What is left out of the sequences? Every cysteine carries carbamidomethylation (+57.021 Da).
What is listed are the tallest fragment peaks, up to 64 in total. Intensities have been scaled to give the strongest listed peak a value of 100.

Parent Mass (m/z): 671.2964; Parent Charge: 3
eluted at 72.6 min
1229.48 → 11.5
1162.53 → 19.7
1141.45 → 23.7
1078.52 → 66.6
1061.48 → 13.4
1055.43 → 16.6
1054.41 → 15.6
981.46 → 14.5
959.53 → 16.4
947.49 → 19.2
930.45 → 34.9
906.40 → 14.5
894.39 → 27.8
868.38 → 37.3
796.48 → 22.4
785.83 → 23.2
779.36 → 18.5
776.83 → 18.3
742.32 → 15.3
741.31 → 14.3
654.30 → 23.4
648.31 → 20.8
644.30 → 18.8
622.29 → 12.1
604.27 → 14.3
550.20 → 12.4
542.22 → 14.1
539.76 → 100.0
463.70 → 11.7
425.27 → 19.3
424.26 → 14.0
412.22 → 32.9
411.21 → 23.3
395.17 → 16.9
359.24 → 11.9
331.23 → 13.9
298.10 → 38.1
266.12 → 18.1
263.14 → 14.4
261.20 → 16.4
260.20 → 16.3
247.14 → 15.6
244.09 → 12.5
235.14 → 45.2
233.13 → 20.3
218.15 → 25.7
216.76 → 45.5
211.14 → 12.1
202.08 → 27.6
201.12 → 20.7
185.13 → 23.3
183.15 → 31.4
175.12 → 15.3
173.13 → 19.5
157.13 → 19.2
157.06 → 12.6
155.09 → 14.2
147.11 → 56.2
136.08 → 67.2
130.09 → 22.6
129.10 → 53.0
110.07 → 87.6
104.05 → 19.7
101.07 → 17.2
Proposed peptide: SNPYCEVTMGSQCHITK, probability 90%
Precursor mass error: +3.8 ppm | Cleavages seen: 5 of 16 | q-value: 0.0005 | Measured neutral mass: 2010.867 Da | Order taken from the database: S1-N2, P3-V7, G10-T16
Fragment ions:
1229.48 → 11.5 ?
1162.53 → 19.7 y10
1141.45 → 23.7 ?
1078.52 → 66.6 ?
1061.48 → 13.4 y9
1055.43 → 16.6 ?
1054.41 → 15.6 ?
981.46 → 14.5 ?
959.53 → 16.4 ?
947.49 → 19.2 ?
930.45 → 34.9 y8
906.40 → 14.5 ?
894.39 → 27.8 ?
868.38 → 37.3 ?
796.48 → 22.4 ?
785.83 → 23.2 ?
779.36 → 18.5 ?
776.83 → 18.3 ?
742.32 → 15.3 ?
741.31 → 14.3 ?
654.30 → 23.4 ?
648.31 → 20.8 ?
644.30 → 18.8 ?
622.29 → 12.1 y11-H2O^2
604.27 → 14.3 y15^3
550.20 → 12.4 internal PYCE
542.22 → 14.1 ?
539.76 → 100.0 ?
463.70 → 11.7 ?
425.27 → 19.3 ?
424.26 → 14.0 ?
412.22 → 32.9 ?
411.21 → 23.3 ?
395.17 → 16.9 ?
359.24 → 11.9 ?
331.23 → 13.9 ?
298.10 → 38.1 ?
266.12 → 18.1 ?
263.14 → 14.4 ?
261.20 → 16.4 ?
260.20 → 16.3 ?
247.14 → 15.6 ?
244.09 → 12.5 ?
235.14 → 45.2 ?
233.13 → 20.3 ?
218.15 → 25.7 ?
216.76 → 45.5 ?
211.14 → 12.1 ?
202.08 → 27.6 b2
201.12 → 20.7 ?
185.13 → 23.3 ?
183.15 → 31.4 ?
175.12 → 15.3 ?
173.13 → 19.5 ?
157.13 → 19.2 ?
157.06 → 12.6 ?
155.09 → 14.2 ?
147.11 → 56.2 y1
136.08 → 67.2 Y immonium
130.09 → 22.6 y1-NH3
129.10 → 53.0 y1-H2O
110.07 → 87.6 H immonium
104.05 → 19.7 M immonium
101.07 → 17.2 Q immonium

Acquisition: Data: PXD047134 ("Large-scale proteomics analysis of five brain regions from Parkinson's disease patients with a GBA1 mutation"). The sample under study is from Homo sapiens. Experimental condition: material: brain tissue; clinical group: idiopathic Parkinson's disease. Cleavage enzyme: trypsin. The instrument in this experiment was Q Exactive HF; ions were fragmented by HCD.